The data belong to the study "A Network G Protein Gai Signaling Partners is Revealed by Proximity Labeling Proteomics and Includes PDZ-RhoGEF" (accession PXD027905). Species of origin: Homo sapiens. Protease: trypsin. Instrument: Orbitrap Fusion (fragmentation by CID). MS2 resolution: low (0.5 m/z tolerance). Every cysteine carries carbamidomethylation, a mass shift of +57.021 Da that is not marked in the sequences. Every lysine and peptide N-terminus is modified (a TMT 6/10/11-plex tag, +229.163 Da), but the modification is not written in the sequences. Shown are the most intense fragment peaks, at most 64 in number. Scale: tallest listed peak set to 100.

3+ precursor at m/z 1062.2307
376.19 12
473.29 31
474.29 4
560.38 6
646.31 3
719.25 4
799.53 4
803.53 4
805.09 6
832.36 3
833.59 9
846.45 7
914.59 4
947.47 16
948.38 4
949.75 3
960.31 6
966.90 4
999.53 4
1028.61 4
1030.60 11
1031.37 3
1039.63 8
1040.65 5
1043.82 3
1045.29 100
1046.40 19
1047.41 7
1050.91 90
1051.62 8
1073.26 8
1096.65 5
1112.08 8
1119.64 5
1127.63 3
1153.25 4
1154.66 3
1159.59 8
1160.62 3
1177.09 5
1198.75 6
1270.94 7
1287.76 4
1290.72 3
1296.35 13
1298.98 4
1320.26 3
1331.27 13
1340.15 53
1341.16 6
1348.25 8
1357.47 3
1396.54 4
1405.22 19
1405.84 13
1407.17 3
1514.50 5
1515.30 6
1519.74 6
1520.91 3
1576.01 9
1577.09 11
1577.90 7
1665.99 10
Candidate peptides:
  GSGSAGWDVIQMTPQEIAVNLRPGDK (almost certain)
Modifications: only the fixed ones
Calculated mass: 3183.6752 Da
Precursor error: -1.6 ppm
Intensity explained: 25%
Bonds covered: 12 of 25
Protein: Integrin beta-5 (ITGB5, P18084)
Position in protein: 98-123
Identified fragments: 376.19 is y1 | 473.29 is y2-H2O | 646.31 is b6 | 832.36 is b7 | 833.59 is y13++ | 914.59 is y6 | 947.47 is b8 | 948.38 is b8 13C | 949.75 is y15++ | 1028.61 is y7 | 1119.64 is y18++ | 1127.63 is y8 | 1159.59 is b10 | 1160.62 is b10 13C | 1177.09 is y19++ | 1198.75 is y9 | 1287.76 is b11 | 1298.98 is y21++ | 1405.22 is b25++ | 1519.74 is b13 | 1520.91 is b13 13C | 1665.99 is y13